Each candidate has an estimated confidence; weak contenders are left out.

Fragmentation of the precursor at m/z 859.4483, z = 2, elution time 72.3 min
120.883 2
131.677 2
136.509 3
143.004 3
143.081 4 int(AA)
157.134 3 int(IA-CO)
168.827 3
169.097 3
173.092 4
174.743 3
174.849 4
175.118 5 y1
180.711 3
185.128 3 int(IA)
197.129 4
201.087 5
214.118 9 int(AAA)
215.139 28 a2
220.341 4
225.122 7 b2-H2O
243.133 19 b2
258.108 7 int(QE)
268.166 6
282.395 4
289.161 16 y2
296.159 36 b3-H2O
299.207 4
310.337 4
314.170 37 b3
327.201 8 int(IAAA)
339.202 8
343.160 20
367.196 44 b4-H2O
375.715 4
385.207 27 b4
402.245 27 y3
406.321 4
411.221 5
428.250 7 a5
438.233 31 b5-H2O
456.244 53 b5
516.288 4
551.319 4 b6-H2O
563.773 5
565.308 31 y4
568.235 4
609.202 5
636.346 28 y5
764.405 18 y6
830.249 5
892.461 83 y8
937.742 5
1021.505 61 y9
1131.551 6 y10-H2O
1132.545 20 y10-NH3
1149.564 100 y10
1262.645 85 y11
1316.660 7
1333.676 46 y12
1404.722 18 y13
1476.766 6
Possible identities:
- EIAAAIQEGAQAYLNR - very high, 99%
Formula: C74H120N22O25 | Theoretical neutral mass: 1716.8795 Da | Precursor mass error: +1.5 ppm | Share of listed intensity explained: 86% | Bonds covered: 13 of 15 | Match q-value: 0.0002 | Organism: Candidatus Thiodictyon | Neutral mass: 1716.882 Da | Order not shown by the fragments: E1-I2, G9-A10

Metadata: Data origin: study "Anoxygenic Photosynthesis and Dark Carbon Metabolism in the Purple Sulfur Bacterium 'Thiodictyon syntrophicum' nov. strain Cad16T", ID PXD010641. Source species: Candidatus Thiodictyon syntrophicum str. Cad16. The sample: strain: Cad16T; genome: GCA_002813775.1; material: cells from in situ dialysis bag culture; medium: autotrophic Pfennig's medium II; setting: Lake Cadagno chemocline, in situ. Enzyme used for proteolysis: trypsin. Fragmentation by HCD; spectra measured on Q Exactive.